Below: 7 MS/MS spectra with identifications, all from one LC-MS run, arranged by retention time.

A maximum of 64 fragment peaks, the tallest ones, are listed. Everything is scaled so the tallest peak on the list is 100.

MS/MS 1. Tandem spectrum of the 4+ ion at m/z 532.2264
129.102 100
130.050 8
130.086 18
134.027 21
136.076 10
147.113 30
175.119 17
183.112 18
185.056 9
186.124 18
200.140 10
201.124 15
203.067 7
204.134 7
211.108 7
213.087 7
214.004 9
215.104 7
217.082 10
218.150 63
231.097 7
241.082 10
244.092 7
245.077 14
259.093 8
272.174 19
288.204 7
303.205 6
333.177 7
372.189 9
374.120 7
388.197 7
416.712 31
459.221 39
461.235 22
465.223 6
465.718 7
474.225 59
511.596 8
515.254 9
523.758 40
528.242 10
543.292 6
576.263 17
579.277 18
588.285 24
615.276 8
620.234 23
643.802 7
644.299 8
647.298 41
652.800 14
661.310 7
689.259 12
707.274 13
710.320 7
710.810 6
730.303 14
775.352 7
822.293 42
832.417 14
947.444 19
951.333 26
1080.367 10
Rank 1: KGTGDC[+58.0055]SDEEVDGKADGADAK
Assignment confidence: 90%
Identified fragments: 147.113 = y1, 218.150 = y2, 333.177 = y3, 461.235 = y5, 576.263 = y6, 647.298 = y7, 388.197 = y8^2, 832.417 = y9, 416.712 = y9^2, 947.444 = y10, 474.225 = y10^2, 523.758 = y11^2, 588.285 = y12^2, 652.800 = y13^2, 710.320 = y14^2, 186.124 = b2, 459.221 = b5, 620.234 = b6, 707.274 = b7, 822.293 = b8, 951.333 = b9, 129.102 = y1-H2O, 130.086 = y1-NH3, 200.140 = y2-H2O, 201.124 = y2-NH3, 465.223 = y10-H2O^2, 579.277 = y12-H2O^2, 643.802 = y13-H2O^2, 689.259 = b7-H2O, 185.056 = internal-SD-H2O, 203.067 = internal-SD, 215.104 = internal-VD, 217.082 = internal-DE-CO, 231.097 = internal-EE-CO, 241.082 = internal-EE-H2O, 244.092 = internal-ADG, 245.077 = internal-DE, 259.093 = internal-EE, 372.189 = internal-DGKA, 374.120 = internal-DEE, 644.299 = y13-H2O^2 iso1

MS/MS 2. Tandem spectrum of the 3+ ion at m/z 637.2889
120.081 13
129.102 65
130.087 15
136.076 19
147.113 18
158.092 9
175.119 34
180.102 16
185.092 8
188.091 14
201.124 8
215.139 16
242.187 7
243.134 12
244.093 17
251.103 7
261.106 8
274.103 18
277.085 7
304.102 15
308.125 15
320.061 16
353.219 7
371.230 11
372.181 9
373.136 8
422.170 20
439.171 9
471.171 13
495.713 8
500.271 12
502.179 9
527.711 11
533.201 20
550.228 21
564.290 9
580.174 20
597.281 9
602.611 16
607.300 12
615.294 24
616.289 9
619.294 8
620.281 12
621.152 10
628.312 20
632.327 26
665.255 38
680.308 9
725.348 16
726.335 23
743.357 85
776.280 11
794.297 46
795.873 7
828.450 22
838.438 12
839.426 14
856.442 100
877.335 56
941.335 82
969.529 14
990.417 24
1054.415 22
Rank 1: KLEEDQIIM[+15.9949]EDQNC[+58.0055]K
Assignment confidence: 90%
Identified fragments: 147.113 = y1, 308.125 = y2, 422.170 = y3, 550.228 = y4, 665.255 = y5, 794.297 = y6, 941.335 = y7, 471.171 = y7^2, 1054.415 = y8, 527.711 = y8^2, 242.187 = b2, 371.230 = b3, 500.271 = b4, 615.294 = b5, 743.357 = b6, 372.181 = b6^2, 856.442 = b7, 969.529 = b8, 129.102 = y1-H2O, 130.087 = y1-NH3, 533.201 = y4-NH3, 776.280 = y6-H2O, 877.335 = y7-CH4SO, 439.171 = y7-CH4SO^2, 990.417 = y8-CH4SO, 495.713 = y8-CH4SO^2, 353.219 = b3-H2O, 597.281 = b5-H2O, 725.348 = b6-H2O, 726.335 = b6-NH3, 838.438 = b7-H2O, 828.450 = a7, 215.139 = internal-LE-CO, 243.134 = internal-LE, 244.093 = internal-DQ, 277.085 = internal-M[+15.9949]E, 373.136 = internal-EDQ, 502.179 = internal-EEDQ

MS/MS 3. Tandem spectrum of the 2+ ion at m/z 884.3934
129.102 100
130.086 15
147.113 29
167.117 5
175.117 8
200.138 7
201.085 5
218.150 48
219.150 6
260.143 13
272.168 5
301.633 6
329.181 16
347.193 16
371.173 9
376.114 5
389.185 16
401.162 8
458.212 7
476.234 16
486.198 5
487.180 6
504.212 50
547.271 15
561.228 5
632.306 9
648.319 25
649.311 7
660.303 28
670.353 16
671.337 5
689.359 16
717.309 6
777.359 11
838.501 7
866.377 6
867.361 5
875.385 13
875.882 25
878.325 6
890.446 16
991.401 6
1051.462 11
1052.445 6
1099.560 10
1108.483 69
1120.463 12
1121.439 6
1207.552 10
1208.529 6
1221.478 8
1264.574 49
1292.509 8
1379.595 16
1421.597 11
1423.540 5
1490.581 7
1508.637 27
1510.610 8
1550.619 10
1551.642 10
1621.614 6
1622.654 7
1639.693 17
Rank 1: KMEDGVGC[+58.0055]LETAEEAK
Assignment confidence: 90%
Identified fragments: 147.113 = y1, 218.150 = y2, 347.193 = y3, 476.234 = y4, 547.271 = y5, 648.319 = y6, 777.359 = y7, 890.446 = y8, 1051.462 = y9, 1108.483 = y10, 1207.552 = y11, 1264.574 = y12, 1379.595 = y13, 1508.637 = y14, 1639.693 = y15, 260.143 = b2, 389.185 = b3, 504.212 = b4, 561.228 = b5, 660.303 = b6, 1120.463 = b10, 1421.597 = b13, 129.102 = y1-H2O, 130.086 = y1-NH3, 200.138 = y2-H2O, 329.181 = y3-H2O, 1622.654 = y15-NH3, 371.173 = b3-H2O, 486.198 = b4-H2O, 487.180 = b4-NH3, 632.306 = a6, 875.385 = parent-H2O^2, 875.882 = parent-NH3^2

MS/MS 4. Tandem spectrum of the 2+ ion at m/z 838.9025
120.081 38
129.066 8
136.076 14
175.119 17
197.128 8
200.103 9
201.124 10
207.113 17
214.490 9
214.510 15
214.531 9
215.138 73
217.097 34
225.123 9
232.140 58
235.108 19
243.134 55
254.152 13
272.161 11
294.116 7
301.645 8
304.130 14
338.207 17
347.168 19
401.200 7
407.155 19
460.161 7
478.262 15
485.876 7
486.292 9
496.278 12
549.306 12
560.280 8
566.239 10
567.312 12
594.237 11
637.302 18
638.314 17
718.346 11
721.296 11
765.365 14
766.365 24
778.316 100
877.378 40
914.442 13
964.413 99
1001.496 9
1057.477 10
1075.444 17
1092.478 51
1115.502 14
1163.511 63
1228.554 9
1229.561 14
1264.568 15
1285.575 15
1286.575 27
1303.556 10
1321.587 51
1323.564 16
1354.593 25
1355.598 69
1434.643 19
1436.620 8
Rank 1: EILGTAQSVGC[+58.0055]NVDGR
Assignment confidence: 90%
Identified fragments: 175.119 = y1, 232.140 = y2, 347.168 = y3, 560.280 = y5, 721.296 = y6, 778.316 = y7, 877.378 = y8, 964.413 = y9, 1092.478 = y10, 1163.511 = y11, 1264.568 = y12, 1321.587 = y13, 243.134 = b2, 1075.444 = y10-NH3, 1303.556 = y13-H2O, 765.365 = y15-H2O^2, 225.123 = b2-H2O, 338.207 = b3-H2O, 496.278 = b5-H2O, 567.312 = b6-H2O, 215.138 = a2, 200.103 = internal-AQ, 254.152 = internal-LGT-H2O, 272.161 = internal-LGT

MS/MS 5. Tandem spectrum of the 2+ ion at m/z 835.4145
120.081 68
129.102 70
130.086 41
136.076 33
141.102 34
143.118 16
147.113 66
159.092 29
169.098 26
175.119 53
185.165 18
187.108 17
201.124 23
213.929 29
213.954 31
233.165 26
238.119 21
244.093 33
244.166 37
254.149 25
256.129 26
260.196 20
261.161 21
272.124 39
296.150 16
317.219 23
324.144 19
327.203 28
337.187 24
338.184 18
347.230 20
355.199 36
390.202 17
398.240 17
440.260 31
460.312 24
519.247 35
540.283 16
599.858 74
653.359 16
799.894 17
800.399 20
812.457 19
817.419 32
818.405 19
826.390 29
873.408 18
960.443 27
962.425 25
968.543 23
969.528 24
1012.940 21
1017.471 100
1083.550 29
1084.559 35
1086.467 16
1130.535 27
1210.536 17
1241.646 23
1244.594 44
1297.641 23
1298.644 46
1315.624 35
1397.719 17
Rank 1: APSVANIGSHC[+58.0055]DLSLK
Assignment confidence: 90%
Identified fragments: 147.113 = y1, 260.196 = y2, 347.230 = y3, 460.312 = y4, 873.408 = y7, 960.443 = y8, 1017.471 = y9, 1130.535 = y10, 1244.594 = y11, 1315.624 = y12, 799.894 = y15^2, 169.098 = b2, 256.129 = b3, 355.199 = b4, 540.283 = b6, 653.359 = b7, 1210.536 = b12, 129.102 = y1-H2O, 130.086 = y1-NH3, 1297.641 = y12-H2O, 238.119 = b3-H2O, 337.187 = b4-H2O, 141.102 = a2, 327.203 = a4, 398.240 = internal-VANI, 800.399 = y15^2 iso1

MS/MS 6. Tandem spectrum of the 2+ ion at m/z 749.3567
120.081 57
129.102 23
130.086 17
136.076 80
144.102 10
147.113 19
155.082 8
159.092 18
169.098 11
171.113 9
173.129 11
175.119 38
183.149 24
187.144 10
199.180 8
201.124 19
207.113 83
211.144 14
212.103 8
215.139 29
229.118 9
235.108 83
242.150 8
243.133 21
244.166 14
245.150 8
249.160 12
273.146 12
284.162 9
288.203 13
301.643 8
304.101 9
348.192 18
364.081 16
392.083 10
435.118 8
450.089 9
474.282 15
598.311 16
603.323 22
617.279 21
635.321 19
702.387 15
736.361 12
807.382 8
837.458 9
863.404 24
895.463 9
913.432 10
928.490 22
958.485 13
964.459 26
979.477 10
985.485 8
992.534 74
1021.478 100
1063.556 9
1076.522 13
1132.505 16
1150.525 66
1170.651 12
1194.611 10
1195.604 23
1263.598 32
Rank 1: AYLEGTC[+58.0055]VEWLR
Assignment confidence: 90%
Identified fragments: 175.119 = y1, 288.203 = y2, 474.282 = y3, 603.323 = y4, 702.387 = y5, 863.404 = y6, 964.459 = y7, 1021.478 = y8, 1150.525 = y9, 1263.598 = y10, 235.108 = b2, 348.192 = b3, 1132.505 = y9-H2O, 207.113 = a2, 201.124 = internal-VE-CO, 215.139 = internal-LE-CO, 229.118 = internal-VE, 243.133 = internal-LE, 136.076 = imm. Y, 159.092 = imm. W

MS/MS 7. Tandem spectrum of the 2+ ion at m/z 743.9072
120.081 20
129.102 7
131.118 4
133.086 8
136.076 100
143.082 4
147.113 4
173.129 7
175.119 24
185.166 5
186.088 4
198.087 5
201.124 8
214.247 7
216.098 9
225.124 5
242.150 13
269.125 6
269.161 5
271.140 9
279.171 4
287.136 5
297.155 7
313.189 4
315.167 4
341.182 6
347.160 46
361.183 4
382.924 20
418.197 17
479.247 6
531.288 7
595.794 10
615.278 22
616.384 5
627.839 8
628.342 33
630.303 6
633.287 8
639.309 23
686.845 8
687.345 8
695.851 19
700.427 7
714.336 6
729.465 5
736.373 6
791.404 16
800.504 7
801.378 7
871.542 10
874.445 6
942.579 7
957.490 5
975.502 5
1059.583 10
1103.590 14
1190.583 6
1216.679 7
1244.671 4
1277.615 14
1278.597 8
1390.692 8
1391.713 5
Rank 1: AAQLC[+58.0055]AAALAAVLSR
Assignment confidence: 90%
Identified fragments: 175.119 = y1, 616.384 = y6, 729.465 = y7, 800.504 = y8, 871.542 = y9, 942.579 = y10, 1103.590 = y11, 1216.679 = y12, 143.082 = b2, 271.140 = b3

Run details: Taxon: Mus musculus. The sample: material: bone marrow-derived macrophages; genotype: Asc knockout; treatment: LPS plus ATP; dose: LPS 500 ng/mL, ATP 5 mM; extract: anti-ASC immunoprecipitation. Proteolysis: trypsin. For these measurements the instrument was Q Exactive HF and fragmentation was done by HCD.